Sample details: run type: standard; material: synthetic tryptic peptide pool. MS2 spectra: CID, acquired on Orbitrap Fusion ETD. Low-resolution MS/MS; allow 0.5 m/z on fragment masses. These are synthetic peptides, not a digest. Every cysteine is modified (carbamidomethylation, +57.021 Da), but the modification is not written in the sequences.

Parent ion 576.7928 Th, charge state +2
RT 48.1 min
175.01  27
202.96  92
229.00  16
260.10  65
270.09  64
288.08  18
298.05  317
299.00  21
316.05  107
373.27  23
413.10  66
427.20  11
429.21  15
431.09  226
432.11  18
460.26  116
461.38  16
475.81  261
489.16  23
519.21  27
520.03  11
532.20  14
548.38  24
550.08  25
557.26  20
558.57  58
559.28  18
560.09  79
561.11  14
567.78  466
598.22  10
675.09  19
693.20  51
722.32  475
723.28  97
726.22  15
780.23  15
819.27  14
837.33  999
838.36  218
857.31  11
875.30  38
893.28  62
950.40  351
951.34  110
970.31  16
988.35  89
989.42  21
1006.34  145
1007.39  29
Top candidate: DSLDFDSLLK
Confidence: 99%
PTMs: none
Formula: C51H81N11O19
Theoretical neutral mass: 1151.5710 Da
Precursor error: +0.0 ppm
Backbone bonds with an ion: 8 of 9
Peptide ends: one end was not made by the enzyme
Fragment assignments:
* 175.01 = a2
* 202.96 = b2
* 260.10 = y2
* 298.05 = b3-18
* 316.05 = b3
* 373.27 = y3
* 413.10 = b4-18
* 431.09 = b4
* 432.11 = b4 13C
* 460.26 = y4
* 461.38 = y4 13C
* 475.81 = y8^2
* 519.21 = y9^2
* 550.08 = a5
* 557.26 = y5-18
* 560.09 = b5-18
* 561.11 = b5-18 13C
* 567.78 = parent-18^2
* 693.20 = b6
* 722.32 = y6
* 723.28 = y6 13C
* 780.23 = b7
* 837.33 = y7
* 838.36 = y7 13C
* 875.30 = b8-18
* 893.28 = b8
* 950.40 = y8
* 951.34 = y8 13C
* 988.35 = b9-18
* 989.42 = b9-18 13C
* 1006.34 = b9
* 1007.39 = b9 13C